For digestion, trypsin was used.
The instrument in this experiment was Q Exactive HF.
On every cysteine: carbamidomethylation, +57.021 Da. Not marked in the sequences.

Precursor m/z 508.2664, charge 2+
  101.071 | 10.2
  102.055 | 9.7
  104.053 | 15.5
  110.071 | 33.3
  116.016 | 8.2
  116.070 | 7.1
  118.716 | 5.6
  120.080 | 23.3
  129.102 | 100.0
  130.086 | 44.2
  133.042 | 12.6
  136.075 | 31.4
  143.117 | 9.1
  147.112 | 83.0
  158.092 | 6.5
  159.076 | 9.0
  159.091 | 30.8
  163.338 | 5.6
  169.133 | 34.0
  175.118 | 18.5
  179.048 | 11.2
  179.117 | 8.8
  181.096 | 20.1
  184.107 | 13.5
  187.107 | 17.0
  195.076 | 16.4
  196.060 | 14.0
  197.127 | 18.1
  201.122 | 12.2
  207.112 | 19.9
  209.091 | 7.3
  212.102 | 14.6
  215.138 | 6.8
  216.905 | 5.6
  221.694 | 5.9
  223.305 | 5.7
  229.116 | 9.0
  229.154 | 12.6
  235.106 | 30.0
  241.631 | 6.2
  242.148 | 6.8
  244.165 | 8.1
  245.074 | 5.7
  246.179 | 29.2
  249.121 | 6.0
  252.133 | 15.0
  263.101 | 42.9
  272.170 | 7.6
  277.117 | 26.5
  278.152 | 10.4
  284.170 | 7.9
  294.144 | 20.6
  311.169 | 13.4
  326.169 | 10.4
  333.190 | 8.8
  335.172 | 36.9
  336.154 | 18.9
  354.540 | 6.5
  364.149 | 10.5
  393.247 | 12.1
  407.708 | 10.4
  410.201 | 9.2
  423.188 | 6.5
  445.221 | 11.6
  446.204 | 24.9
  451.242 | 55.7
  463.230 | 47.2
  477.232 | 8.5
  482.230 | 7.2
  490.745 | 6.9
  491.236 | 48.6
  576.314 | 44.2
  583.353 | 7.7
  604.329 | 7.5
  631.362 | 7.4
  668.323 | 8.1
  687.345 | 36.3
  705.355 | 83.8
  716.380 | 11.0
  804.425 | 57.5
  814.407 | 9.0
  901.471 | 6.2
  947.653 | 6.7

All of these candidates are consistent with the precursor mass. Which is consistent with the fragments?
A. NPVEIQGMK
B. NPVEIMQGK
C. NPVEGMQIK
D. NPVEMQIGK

Choice A, NPVEIQGMK. The counts of b and y ions that match are 11 for A, 9 for B, 8 for C and 8 for D.

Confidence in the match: 99%
Explained peaks: 129.102 [y1-H2O], 705.355 [y6], 147.112 [y1], 804.425 [y7], 451.242 [y8^2], 463.230 [y4], 130.086 [y1-NH3], 576.314 [y5], 335.172 [y3], 687.345 [y6-H2O], 446.204 [y4-NH3], 294.144 [b3-NH3], 195.076 [b2-NH3], 104.053 [imm. M], 212.102 [b2], 184.107 [a2], 311.169 [b3], 445.221 [y4-H2O], 326.169 [internal PVE], 278.152 [y2], 101.071 [imm. Q], 102.055 [imm. E], 423.188 [b4-NH3], 901.471 [y8]